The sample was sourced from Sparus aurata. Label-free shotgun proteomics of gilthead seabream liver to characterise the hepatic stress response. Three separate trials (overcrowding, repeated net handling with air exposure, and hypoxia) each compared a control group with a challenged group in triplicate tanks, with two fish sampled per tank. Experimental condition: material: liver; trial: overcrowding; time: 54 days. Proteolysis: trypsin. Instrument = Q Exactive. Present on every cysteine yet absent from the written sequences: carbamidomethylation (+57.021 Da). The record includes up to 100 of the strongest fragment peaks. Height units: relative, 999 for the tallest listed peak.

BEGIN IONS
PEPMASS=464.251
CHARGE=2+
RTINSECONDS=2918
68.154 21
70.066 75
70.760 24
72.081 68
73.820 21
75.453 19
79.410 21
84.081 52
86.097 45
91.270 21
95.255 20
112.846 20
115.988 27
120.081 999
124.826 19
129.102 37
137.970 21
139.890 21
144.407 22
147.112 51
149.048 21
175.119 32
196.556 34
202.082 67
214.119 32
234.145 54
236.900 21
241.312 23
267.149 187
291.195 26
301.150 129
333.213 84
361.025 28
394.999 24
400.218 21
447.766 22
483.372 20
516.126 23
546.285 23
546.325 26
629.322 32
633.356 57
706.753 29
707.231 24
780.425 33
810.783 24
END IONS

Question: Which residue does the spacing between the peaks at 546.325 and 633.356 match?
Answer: The difference is 87.031, which corresponds to serine (S), residue mass 87.032.

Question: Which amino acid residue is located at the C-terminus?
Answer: Lysine [K].

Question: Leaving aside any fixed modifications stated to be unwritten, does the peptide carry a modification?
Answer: No, nothing to report.

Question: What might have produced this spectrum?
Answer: FFSNVVSK
Conf.: 99%

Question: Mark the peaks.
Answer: Imm-F = 120.081, a2 = 267.149, int. SNV = 301.150, y3 = 333.213, Imm-V = 72.081, int. SN = 202.082, y6 = 633.356, y2 = 234.145, Imm-K-NH3 = 84.081, y1 = 147.112, y1-H2O = 129.102, y7 = 780.425, int. NV = 214.119, y5 = 546.325, int. SNVV = 400.218

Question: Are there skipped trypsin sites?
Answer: Missed sites: 0.

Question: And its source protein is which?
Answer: Bifunctional purine biosynthesis protein ATIC (ATIC, A0A671X2J0), residues 408 to 415.

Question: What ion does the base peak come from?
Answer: The peak at m/z 120.081 is Imm-F: the immonium ion of phenylalanine.

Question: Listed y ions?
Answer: y1, y2, y3, y5, y6 and y7.